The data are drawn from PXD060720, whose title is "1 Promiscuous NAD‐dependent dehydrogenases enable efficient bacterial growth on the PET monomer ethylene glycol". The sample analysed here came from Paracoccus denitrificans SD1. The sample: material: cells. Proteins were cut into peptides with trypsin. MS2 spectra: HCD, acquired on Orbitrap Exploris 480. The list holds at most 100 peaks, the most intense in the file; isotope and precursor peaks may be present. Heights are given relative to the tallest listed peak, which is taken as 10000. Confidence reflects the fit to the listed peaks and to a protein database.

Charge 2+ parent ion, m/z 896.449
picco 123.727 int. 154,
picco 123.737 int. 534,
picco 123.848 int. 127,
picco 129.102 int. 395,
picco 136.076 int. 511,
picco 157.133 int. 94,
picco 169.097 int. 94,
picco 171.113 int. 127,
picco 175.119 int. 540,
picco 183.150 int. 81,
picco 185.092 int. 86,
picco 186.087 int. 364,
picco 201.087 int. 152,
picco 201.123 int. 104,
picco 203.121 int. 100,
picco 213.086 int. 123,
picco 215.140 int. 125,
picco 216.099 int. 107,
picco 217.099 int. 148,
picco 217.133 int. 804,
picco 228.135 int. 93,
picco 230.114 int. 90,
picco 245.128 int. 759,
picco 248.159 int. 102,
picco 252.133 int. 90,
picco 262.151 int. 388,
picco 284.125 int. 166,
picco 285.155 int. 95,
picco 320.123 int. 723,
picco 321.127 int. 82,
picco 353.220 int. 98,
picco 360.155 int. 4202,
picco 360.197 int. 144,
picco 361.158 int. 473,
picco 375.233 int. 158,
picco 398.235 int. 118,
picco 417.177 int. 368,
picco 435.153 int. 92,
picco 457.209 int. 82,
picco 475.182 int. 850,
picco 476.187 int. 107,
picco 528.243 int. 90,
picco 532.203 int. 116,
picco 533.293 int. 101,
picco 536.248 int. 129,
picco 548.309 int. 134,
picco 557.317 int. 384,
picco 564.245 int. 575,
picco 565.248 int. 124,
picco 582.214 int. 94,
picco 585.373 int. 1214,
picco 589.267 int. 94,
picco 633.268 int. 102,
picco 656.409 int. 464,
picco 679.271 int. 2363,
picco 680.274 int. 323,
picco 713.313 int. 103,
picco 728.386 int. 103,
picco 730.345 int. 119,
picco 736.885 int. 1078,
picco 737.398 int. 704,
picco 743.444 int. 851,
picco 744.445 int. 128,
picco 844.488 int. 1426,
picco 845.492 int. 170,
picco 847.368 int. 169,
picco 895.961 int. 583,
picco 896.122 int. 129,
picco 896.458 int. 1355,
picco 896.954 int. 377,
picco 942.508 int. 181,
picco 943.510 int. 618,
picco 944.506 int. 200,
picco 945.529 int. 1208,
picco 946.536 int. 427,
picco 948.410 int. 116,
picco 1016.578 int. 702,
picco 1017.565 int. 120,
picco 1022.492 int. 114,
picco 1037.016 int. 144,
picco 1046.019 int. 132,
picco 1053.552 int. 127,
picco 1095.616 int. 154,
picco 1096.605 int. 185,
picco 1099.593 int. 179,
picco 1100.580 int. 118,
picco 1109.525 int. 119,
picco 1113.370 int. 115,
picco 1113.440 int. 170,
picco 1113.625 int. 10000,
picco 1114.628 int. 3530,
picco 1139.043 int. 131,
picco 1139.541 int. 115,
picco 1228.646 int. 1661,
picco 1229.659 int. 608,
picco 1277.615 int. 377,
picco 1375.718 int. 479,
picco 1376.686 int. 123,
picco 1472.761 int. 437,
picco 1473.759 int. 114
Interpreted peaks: y1 +R at 175.119, y2 +S at 262.151, y3 +I at 375.233, y5 +PI at 585.373, y6 +A at 656.409, y7 +S at 743.444, y8 +T at 844.488, y9 +T at 945.529, y10 +A at 1016.578, y11 +P at 1113.625, y11++ at 557.317, y12 +D at 1228.646, y13 +F at 1375.718, y14 +P at 1472.761, y14++ at 736.885, b3 +FGD at 320.123, b4 +P at 417.177, b5 +F at 564.245, b6 +D at 679.271, b8 +PA at 847.368, b9 +T at 948.410, y2-NH3 at 245.128, y11-H2O at 1095.616, y11-NH3 at 1096.605, y11-H2O++ at 548.309, a5 at 536.248, PA internal at 169.097, DP-CO internal at 185.092, IS internal at 201.123, DP internal at 213.086, DPA internal at 284.125, DPF internal at 360.155, PFDP internal at 457.209, DPFD internal at 475.182, PFDPA internal at 528.243, b3 isotope at 321.127, DPF internal isotope at 361.158, DPFD internal isotope at 476.187, b5 isotope at 565.248, b6 isotope at 680.274, y7 isotope at 744.445, y8 isotope at 845.492, y9 isotope at 946.536, y11 isotope at 1114.628, y12 isotope at 1229.659, y14 isotope at 1473.759
Top candidate: FGDPFDPATTSAPIISR
Chance of being right: 99%
Other possibilities: none found
Mods: none
Formula: C81H122N20O26
Matched intensity: 77%
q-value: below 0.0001
Species: Paracoccus denitrificans